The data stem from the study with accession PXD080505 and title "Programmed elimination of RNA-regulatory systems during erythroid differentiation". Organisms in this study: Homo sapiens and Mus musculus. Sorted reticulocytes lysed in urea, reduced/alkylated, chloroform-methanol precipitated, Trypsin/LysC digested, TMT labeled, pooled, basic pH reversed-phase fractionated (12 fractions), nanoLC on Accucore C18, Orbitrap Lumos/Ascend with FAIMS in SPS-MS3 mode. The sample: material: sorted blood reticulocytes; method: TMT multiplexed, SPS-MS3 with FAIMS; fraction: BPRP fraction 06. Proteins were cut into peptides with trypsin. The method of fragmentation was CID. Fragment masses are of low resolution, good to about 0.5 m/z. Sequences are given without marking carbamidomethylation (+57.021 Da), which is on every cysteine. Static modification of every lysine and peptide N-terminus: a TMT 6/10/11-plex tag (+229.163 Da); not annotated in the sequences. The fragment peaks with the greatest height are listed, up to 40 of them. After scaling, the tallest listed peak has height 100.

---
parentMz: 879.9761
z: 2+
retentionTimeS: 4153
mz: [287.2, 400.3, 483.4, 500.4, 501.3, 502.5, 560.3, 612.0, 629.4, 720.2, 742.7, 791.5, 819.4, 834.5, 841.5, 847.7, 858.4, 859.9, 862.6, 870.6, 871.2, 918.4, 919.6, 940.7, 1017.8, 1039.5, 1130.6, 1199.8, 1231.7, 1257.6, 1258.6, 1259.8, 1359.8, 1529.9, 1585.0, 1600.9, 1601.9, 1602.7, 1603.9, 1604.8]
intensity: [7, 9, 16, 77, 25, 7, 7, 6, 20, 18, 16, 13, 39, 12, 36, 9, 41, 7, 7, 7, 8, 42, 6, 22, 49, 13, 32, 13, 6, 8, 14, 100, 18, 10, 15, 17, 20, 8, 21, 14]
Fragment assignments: y_4 at 500.4, y_5 +E at 629.4, y_6 +L at 742.7, y_7 +V at 841.5, y_8 +V at 940.7, y_9 +V at 1039.5, y_10 +C at 1199.8, y_11 +C at 1359.8, b_2 +GL at 400.3, b_3 +C at 560.3, b_4 +C at 720.2, b_5 +V at 819.4, b_6 +V at 918.4, b_7 +V at 1017.8, b_8 +L at 1130.6, b_9 +E at 1259.8, b_12 +PVE at 1585.0, y_4-NH3 at 483.4, a_5 at 791.5, a_9 at 1231.7, precursor-H2O++ at 871.2, y_4 M+1 at 501.3, b_6 M+1 at 919.6
Candidates, best first:
1) GLCCVVVLEPVER, secure, 99%
Mods: only the fixed ones
Chemical formula: C73[13C]4H132N19[15N]O22S2
Calculated monoisotopic mass: 1757.9371 Da
Matched intensity: 74%
Bonds covered: 9 of 12
Protein match: PAS domain-containing serine/threonine-protein kinase (Pask, Q8CEE6)
Taxon: Mus musculus
Stretches of unproven order: G1-L2, P10-E12